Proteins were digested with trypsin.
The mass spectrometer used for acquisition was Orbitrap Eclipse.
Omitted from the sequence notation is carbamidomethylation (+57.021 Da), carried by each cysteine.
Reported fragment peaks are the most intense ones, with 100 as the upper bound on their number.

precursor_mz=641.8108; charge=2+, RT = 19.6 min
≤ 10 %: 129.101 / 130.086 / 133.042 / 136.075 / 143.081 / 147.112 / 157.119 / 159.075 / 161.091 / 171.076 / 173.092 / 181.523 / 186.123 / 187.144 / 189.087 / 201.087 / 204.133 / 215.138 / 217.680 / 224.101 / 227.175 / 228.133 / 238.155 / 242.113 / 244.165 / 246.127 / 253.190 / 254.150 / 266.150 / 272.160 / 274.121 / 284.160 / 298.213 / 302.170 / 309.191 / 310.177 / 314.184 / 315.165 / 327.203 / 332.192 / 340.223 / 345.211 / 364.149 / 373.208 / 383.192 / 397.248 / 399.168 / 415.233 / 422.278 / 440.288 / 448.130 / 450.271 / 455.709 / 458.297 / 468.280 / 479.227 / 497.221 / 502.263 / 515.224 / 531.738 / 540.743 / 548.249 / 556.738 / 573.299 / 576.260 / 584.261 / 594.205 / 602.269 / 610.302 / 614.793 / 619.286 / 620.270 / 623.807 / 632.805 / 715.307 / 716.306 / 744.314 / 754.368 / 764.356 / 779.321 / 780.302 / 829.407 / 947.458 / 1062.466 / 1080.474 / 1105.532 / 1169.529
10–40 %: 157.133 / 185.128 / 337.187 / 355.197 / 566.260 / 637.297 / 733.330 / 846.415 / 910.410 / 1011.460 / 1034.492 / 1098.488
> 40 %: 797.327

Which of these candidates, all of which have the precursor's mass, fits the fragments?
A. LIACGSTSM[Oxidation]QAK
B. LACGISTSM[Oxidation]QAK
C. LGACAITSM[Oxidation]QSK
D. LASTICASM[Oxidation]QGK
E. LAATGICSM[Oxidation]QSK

Answer: D
The b and y ions that match come to 4 for A, 4 for B, 2 for C, 16 for D and 4 for E.

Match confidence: firm
Explained peaks: 797.33 [y7], 733.33 [y7-CH4SO], 637.30 [y6], 157.13 [a2], 910.41 [y8], 185.13 [b2], 1098.49 [y10], 566.26 [y5], 355.20 [b4-H2O], 1011.46 [y9], 1034.49 [y10-CH4SO], 846.42 [y8-CH4SO], 284.16 [int. STI-H2O], 573.30 [y6-CH4SO], 947.46 [y9-CH4SO], 780.30 [y7-NH3], 479.23 [y4], 455.71 [y8++], 399.17 [y7++], 632.81 [prec-H2O++], 187.14 [int. TI-CO], 332.19 [y3], 272.16 [b3], 204.13 [y2], 502.26 [y5-CH4SO], 373.21 [b4], 254.15 [b3-H2O], 468.28 [b5-H2O], 1169.53 [y11], 189.09 [int. ST], 129.10 [y1-H2O], 171.08 [int. ST-H2O], 315.17 [y3-NH3], 274.12 [int. IC], 244.17 [a3], 147.11 [y1], 779.32 [y7-H2O], 1062.47 [b10-NH3], 161.09 [int. ST-CO], 345.21 [a4], 540.74 [y10-H2O++], 159.08 [int. AS], 1105.53 [y11-CH4SO], 1080.47 [y10-H2O], 548.25 [y5-H2O], 619.29 [y6-H2O], 186.12 [y2-H2O], 314.18 [y3-H2O], 246.13 [int. IC-CO], 620.27 [y6-NH3], 576.26 [y11-H2O++], 215.14 [int. TI], 302.17 [int. STI], 133.04 [C(cam) immonium], 130.09 [y1-NH3]